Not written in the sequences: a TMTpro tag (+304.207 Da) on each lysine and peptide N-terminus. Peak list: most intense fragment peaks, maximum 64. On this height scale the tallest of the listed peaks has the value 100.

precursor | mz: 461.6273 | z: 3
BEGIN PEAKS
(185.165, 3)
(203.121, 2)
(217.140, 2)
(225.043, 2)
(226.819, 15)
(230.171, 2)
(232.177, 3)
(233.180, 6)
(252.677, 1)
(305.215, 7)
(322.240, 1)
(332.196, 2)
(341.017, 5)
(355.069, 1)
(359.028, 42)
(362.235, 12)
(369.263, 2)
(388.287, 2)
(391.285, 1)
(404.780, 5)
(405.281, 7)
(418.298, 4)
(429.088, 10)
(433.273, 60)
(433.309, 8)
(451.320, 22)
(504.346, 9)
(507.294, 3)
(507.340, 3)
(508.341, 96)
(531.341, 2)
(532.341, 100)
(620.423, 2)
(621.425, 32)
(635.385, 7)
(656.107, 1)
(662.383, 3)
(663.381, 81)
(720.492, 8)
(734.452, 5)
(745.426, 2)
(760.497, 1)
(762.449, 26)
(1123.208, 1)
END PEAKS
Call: QVMVIGK (confident, 99%)
PTMs: only the fixed ones
Bonds covered: 6 of 6
Peak annotations:
BEGIN PEAKS
(185.165, 3) [?]
(203.121, 2) [?]
(217.140, 2) [?]
(225.043, 2) [?]
(226.819, 15) [?]
(230.171, 2) [?]
(232.177, 3) [?]
(233.180, 6) [?]
(252.677, 1) [?]
(305.215, 7) [whole tag]
(322.240, 1) [?]
(332.196, 2) [?]
(341.017, 5) [?]
(355.069, 1) [?]
(359.028, 42) [?]
(362.235, 12) [?]
(369.263, 2) [?]
(388.287, 2) [?]
(391.285, 1) [?]
(404.780, 5) [?]
(405.281, 7) [a1]
(418.298, 4) [?]
(429.088, 10) [?]
(433.273, 60) [b1]
(433.309, 8) [y1-H2O]
(451.320, 22) [y1]
(504.346, 9) [a2]
(507.294, 3) [?]
(507.340, 3) [?]
(508.341, 96) [y2]
(531.341, 2) [?]
(532.341, 100) [b2]
(620.423, 2) [?]
(621.425, 32) [y3]
(635.385, 7) [a3]
(656.107, 1) [?]
(662.383, 3) [?]
(663.381, 81) [b3]
(720.492, 8) [y4]
(734.452, 5) [a4]
(745.426, 2) [b4-NH3]
(760.497, 1) [?]
(762.449, 26) [b4]
(1123.208, 1) [?]
END PEAKS

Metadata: Proteolysis: trypsin. Source instrument: Orbitrap Fusion Lumos.